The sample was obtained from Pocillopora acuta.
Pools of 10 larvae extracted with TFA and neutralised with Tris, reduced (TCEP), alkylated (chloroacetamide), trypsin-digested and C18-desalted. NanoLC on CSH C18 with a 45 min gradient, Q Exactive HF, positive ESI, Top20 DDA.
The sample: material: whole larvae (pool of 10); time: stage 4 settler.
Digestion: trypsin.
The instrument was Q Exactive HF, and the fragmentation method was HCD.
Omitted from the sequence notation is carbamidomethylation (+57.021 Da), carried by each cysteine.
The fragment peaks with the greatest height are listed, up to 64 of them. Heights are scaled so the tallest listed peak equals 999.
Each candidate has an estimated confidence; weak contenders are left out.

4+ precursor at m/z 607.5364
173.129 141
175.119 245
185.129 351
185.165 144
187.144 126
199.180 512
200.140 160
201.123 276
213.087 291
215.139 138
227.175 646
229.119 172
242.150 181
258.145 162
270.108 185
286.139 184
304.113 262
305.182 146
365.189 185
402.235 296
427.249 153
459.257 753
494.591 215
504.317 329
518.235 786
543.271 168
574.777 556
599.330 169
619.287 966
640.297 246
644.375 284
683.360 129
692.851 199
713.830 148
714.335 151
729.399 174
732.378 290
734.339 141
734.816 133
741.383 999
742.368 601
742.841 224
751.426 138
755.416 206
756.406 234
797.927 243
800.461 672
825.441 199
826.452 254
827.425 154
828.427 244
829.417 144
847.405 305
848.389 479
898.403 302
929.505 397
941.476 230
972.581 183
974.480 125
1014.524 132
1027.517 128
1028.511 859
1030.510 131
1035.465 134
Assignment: NIHGDTPYHIMFGPDICGPGTK
Confidence: 99%
Theoretical neutral mass: 2426.1147 Da
Share of listed intensity explained: 33%
Interpreted peaks:
305.182,y3
402.235,y4
459.257,y5
619.287,y6
732.378,y7
847.405,y8
365.189,b3
898.403,b8
1035.465,b9
518.235,b9(2+)
574.777,b10(2+)
640.297,b11(2+)
713.830,b12(2+)
848.389,b15(2+)
200.140,a2
270.108,internal-GPD
714.335,b12(2+) 13C